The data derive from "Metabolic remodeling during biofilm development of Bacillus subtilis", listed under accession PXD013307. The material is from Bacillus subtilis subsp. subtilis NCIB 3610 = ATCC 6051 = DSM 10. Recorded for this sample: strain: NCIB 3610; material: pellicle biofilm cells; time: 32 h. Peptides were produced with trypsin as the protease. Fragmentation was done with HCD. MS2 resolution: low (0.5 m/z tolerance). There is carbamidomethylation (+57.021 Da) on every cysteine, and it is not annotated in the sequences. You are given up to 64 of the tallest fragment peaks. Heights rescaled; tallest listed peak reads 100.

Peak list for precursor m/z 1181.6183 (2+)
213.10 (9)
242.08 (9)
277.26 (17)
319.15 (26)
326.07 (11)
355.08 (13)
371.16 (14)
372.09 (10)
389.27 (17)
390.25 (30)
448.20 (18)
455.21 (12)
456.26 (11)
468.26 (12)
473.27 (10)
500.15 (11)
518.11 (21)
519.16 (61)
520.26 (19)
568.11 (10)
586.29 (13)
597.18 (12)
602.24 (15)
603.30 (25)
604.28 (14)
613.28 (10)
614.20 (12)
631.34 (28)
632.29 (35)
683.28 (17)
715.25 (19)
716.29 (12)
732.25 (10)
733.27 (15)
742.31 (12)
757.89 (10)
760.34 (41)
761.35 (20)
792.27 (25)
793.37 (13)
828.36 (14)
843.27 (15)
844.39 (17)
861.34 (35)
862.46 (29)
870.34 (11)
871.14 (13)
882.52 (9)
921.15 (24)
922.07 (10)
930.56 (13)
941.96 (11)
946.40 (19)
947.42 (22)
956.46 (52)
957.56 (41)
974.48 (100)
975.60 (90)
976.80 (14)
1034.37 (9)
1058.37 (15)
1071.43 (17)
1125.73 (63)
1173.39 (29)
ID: KLFELETIPGSLIECIAEGDK
How sure: very high, 99%
PTMs: only the fixed ones
Formula: C105H172N24O35S
Monoisotopic mass: 2361.2138 Da
Precursor error: +3.5 ppm
Intensity explained: 52%
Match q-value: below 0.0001
Protein: Oxaloacetate tautomerase YisK (yisK, O06724)
Location: 32-52
Organism: Bacillus subtilis
Marked peaks: 242.08 = b2, 319.15 = y3, 371.16 = b3-H2O, 389.27 = b3, 448.20 = y4, 500.15 = b4-H2O, 518.11 = b4, 519.16 = y5, 520.26 = y5 iso1, 603.30 = a5, 613.28 = b5-H2O, 614.20 = y6-H2O or b5-NH3, 631.34 = b5, 632.29 = y6, 742.31 = b6-H2O, 760.34 = b6, 761.35 = b6 iso1, 792.27 = y7, 793.37 = y7 iso1, 844.39 = b7-NH3, 861.34 = b7, 946.40 = a8, 956.46 = b8-H2O, 957.56 = b8-H2O iso1, 974.48 = b8, 1034.37 = y9, 1071.43 = b9